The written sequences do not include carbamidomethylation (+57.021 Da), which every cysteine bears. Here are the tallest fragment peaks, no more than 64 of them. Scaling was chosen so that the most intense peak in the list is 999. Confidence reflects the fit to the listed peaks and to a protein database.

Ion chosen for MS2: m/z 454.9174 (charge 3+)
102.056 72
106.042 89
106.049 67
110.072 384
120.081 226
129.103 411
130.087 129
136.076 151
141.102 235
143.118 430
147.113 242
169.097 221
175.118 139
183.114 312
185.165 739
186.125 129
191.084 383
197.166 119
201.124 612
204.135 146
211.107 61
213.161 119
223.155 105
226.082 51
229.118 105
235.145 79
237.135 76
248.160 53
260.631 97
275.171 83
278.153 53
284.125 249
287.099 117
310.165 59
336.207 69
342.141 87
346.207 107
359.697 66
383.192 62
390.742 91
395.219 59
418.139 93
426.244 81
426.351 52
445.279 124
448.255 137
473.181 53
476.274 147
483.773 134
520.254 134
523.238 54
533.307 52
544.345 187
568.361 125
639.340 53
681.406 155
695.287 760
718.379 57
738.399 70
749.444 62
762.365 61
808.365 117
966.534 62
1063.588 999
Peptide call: EVAPADVHVVAAGK
Posterior probability: 99%
Could also be: none in contention
Mods: none
Formula: C60H99N17O19
Precursor error: +0.0 ppm
Explained intensity: 44%
Cleavages seen: 12 of 13
Protein match: Proline--tRNA ligase (proS1, A0ABY3YXE9)
Marked peaks:
1063.588	y11
201.124	a2
129.103	y1-H2O
110.072	H immonium
284.125	internal-PAD
147.113	y1
544.345	y6
681.406	y7
204.135	y2
448.255	y9++
520.254	internal-PADVH
483.773	y10++
186.125	y2-H2O
130.087	y1-NH3
445.279	y5
346.207	y4
229.118	b2
390.742	y8++
275.171	y3
102.056	a1
383.192	internal-PADV
966.534	y10
211.107	b2-H2O

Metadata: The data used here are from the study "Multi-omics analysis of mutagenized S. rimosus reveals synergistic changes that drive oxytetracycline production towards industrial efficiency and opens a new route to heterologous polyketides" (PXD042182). The biological material was derived from Streptomyces rimosus subsp. rimosus. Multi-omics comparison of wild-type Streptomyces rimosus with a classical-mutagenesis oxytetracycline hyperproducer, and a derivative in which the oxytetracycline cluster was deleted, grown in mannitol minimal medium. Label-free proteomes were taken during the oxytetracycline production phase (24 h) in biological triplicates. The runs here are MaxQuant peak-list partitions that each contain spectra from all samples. Recorded for this sample: material: cells. Proteolysis: trypsin. The instrument used was Q Exactive HF. These are deconvoluted peaks, so an ion of higher charge, the precursor included, can appear at its 1+ m/z.